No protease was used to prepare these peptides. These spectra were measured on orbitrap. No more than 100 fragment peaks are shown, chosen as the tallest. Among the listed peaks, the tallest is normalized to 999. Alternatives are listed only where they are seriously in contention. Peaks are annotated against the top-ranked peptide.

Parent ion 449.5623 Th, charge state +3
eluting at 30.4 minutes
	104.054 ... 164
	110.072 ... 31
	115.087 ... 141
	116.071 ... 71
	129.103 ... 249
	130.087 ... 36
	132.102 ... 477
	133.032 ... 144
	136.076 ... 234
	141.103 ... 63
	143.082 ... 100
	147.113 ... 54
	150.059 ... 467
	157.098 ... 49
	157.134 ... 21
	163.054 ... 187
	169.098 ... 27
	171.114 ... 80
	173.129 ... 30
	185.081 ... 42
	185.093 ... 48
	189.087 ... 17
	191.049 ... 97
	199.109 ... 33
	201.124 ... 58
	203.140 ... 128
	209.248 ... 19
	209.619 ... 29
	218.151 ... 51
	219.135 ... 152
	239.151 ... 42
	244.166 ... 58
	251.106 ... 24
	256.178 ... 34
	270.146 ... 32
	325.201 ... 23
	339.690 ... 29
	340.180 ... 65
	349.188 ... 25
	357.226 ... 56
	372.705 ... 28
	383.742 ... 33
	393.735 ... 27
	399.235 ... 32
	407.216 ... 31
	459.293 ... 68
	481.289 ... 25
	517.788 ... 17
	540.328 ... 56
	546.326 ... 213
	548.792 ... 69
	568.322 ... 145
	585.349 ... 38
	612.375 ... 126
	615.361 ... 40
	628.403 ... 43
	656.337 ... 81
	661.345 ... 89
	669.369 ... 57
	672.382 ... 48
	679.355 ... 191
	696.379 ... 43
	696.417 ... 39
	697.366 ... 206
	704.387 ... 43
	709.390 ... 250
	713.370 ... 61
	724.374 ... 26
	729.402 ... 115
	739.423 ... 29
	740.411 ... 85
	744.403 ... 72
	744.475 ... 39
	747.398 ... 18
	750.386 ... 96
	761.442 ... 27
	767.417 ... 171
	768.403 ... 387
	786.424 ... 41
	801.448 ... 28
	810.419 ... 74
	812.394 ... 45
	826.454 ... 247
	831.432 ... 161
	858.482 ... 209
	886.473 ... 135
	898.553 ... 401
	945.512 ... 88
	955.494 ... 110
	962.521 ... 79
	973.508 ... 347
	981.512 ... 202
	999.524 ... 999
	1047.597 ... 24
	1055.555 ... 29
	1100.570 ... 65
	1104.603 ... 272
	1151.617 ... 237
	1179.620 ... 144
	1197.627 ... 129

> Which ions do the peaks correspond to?
y1 +M 150.059, y2 +T 251.106, b2 +SP 185.093, b5 +RNL 568.322, b6 +K 696.417, b7++ +T 399.235, b9 +SD 999.524, b10++ +P 548.792, b11 +T 1197.627, b9-H2O 981.512, b11-H2O 1179.620, a2 157.098, a5 540.328, int PRNL 481.289, Imm-M 104.054

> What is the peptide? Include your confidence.
SPRNLKTSDPTM (99%)
Probably mixed in: SCYSAGIAK/2 at m/z 450.22, with y1 147.113, b2 191.049, y2 218.151, y5 459.293, y6 546.326, y7 709.390, y8 812.394